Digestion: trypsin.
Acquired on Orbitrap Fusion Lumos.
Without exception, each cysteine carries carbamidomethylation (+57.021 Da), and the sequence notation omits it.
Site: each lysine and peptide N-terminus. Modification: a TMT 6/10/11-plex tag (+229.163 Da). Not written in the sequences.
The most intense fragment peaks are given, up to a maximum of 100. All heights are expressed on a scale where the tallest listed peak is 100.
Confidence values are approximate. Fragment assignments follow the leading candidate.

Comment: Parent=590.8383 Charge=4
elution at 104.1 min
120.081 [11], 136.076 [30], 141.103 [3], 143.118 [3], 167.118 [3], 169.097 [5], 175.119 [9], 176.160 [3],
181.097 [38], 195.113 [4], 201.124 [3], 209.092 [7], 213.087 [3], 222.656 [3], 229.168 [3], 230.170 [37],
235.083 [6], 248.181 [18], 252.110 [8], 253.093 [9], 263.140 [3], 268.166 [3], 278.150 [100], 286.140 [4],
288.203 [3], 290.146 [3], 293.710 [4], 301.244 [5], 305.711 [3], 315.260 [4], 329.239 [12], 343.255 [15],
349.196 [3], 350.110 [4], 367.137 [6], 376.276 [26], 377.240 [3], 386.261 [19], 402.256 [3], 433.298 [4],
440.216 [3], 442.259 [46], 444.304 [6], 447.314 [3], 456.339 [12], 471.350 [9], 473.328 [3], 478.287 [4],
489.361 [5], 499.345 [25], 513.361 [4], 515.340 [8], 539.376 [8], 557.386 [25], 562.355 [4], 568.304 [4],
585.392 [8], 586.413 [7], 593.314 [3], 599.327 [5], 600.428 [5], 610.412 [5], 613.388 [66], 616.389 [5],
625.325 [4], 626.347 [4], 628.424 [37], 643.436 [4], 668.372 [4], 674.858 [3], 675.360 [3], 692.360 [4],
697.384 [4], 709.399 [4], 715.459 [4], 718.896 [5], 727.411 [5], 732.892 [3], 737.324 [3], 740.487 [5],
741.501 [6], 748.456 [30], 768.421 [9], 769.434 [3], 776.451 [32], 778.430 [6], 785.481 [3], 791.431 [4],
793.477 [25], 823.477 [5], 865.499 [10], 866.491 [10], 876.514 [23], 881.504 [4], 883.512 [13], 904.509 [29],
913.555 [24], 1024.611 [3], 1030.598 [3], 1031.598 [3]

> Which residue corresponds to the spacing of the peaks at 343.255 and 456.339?
They sit 113.084 apart, and that matches leucine or isoleucine (L/I) (residue mass 113.084).

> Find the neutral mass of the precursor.
By the relation M = (m/z − 1.00728) × 4, M is 2359.324 Da.

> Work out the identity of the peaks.
175.119 y1, 288.203 y2, 444.304 y3, 222.656 y3^2, 883.512 y8, 442.259 y8^2, 568.304 y10^2, 625.325 y11^2, 674.858 y12^2, 343.255 b1, 456.339 b2, 557.386 b3, 628.424 b4, 741.501 b5, 913.555 b7, 599.327 y5-17, 769.434 y7-17, 865.499 y8-18, 866.491 y8-17, 539.376 b3-18, 610.412 b4-18, 315.260 a1, 600.428 a4, 268.166 PAV internal, 286.140 IGD internal, 367.137 NHD internal, 440.216 PAVGD internal, 230.170 cleaved tag, 675.360 y12^2 M+1

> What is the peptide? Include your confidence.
{"LITAIGDVVNHDPAVGDRLR": "firm, 99%"}

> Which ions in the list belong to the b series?
b1, b2, b3, b4, b5 and b7.

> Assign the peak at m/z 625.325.
At m/z 625.325: y11^2, corresponding to the last 11 residues (NHDPAVGDRLR), charge 2+.

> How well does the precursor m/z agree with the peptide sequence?
The expected m/z is 590.8366, making the error +2.8 ppm.

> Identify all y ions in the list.
y1, y2, y3, y8, y10, y11 and y12.